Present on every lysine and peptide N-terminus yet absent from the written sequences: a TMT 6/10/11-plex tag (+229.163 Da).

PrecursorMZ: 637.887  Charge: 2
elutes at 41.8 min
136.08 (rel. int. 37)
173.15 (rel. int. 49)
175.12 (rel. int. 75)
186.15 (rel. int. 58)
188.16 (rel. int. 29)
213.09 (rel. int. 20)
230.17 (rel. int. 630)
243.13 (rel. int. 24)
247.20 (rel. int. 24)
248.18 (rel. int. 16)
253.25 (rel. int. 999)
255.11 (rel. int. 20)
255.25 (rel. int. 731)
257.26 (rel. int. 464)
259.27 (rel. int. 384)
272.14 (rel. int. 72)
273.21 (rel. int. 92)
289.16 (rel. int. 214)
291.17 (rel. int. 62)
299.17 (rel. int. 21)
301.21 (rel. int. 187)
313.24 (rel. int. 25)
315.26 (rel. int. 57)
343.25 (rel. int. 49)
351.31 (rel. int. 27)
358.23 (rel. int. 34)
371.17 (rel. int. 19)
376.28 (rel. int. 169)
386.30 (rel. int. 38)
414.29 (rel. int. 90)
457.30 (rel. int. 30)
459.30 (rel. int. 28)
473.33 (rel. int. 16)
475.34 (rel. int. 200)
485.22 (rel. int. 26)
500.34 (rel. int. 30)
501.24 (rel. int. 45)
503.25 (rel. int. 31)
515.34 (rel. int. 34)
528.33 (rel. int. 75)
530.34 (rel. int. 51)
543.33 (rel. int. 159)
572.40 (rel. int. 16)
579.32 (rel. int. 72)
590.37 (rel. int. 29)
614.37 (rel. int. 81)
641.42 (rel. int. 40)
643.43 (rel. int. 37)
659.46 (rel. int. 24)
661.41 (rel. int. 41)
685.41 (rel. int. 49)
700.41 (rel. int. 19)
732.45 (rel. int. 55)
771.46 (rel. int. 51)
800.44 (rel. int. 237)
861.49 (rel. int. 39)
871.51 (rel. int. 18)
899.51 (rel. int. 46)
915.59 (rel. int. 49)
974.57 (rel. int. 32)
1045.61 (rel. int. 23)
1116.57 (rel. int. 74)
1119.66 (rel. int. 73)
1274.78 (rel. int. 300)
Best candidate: ALEAADVK [highly likely]
Monoisotopic mass: 1273.7647 Da
Intensity explained: 37%
Cleavages seen: 7 of 7
Measured neutral mass: 1273.759 Da
Fragment matches: cleaved tag = 230.17 | prec = 1274.78 | b6 = 800.44 | y2 = 475.34 | b1 = 301.21 | y1 = 376.28 | b3 = 543.33 | a1 = 273.21 | b2 = 414.29 | b4 = 614.37 | y5 = 732.45 | b5 = 685.41 | b7 = 899.51 | y4 = 661.41 | y6 = 861.49 | a2 = 386.30 | a3 = 515.34 | y7 = 974.57 | y3 = 590.37 | a7 = 871.51

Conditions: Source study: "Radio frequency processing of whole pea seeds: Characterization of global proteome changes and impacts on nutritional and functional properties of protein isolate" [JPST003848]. Biological source: Lathyrus oleraceus subsp. oleraceus. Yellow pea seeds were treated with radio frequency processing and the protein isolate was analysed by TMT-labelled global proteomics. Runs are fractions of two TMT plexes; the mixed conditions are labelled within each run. Recorded for this sample: material: seed protein isolate. Cleaved with trypsin. The experiment used Q Exactive as its mass spectrometer.